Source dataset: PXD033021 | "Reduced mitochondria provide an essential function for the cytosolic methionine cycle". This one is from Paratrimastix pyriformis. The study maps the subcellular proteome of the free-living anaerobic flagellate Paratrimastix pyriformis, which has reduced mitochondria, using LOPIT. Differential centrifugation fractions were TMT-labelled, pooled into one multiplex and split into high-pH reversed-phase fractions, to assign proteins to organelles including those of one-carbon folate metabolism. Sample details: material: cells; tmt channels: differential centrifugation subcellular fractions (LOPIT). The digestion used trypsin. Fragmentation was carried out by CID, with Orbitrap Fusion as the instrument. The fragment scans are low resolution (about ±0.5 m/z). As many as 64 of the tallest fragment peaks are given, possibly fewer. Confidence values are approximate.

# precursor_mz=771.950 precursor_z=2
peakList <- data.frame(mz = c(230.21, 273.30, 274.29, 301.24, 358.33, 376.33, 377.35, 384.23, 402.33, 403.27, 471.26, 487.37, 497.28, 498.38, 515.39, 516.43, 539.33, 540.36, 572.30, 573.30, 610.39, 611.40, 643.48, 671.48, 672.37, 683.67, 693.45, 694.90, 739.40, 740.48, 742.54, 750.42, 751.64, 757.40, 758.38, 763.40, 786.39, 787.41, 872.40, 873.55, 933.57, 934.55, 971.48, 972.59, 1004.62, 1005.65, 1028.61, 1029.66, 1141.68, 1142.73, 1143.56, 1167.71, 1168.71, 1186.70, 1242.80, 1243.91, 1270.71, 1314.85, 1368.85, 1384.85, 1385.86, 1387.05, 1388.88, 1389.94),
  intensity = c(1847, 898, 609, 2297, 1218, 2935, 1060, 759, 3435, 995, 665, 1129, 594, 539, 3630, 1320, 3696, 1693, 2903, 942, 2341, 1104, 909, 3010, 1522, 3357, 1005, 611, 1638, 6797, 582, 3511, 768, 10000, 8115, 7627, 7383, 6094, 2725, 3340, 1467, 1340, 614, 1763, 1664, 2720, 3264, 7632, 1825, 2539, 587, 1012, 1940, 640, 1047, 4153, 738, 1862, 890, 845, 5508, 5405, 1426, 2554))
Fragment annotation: 376.33 [y1 +K(tmt)]; 539.33 [y2 +Y]; 610.39 [y3 +A]; 757.40 [y4 +F]; 872.40 [y5 +D]; 971.48 [y6 +V]; 1028.61 [y7 +G]; 1141.68 [y8 +I]; 1242.80 [y9 +T]; 301.24 [b1 +(tmt)-A]; 402.33 [b2 +T]; 515.39 [b3 +I]; 572.30 [b4 +G]; 671.48 [b5 +V]; 786.39 [b6 +D]; 933.57 [b7 +F]; 1004.62 [b8 +A]; 1167.71 [b9 +Y]; 358.33 [y1-H2O]; 739.40 [y4-H2O]; 384.23 [b2-H2O]; 497.28 [b3-H2O]; 273.30 [a1]; 487.37 [a3]; 643.48 [a5]; 377.35 [y1 isotope]; 403.27 [b2 isotope]; 516.43 [b3 isotope]; 540.36 [y2 isotope]; 573.30 [b4 isotope]; 611.40 [y3 isotope]; 672.37 [b5 isotope]
Top hit: (tmt)-ATIGVDFAYK(tmt)
Estimated confidence: firm, 99%
Elemental formula: C67[13C]8H117N13[15N]2O19
Monoisotopic mass: 1541.8859 Da
Intensity explained: 45%
Source protein: Ras-related protein Rab-32 (PAPYR_10759, A0ABQ8U575)
Taxon: Paratrimastix pyriformis
Observed mass: 1541.885 Da
Order taken from the database: none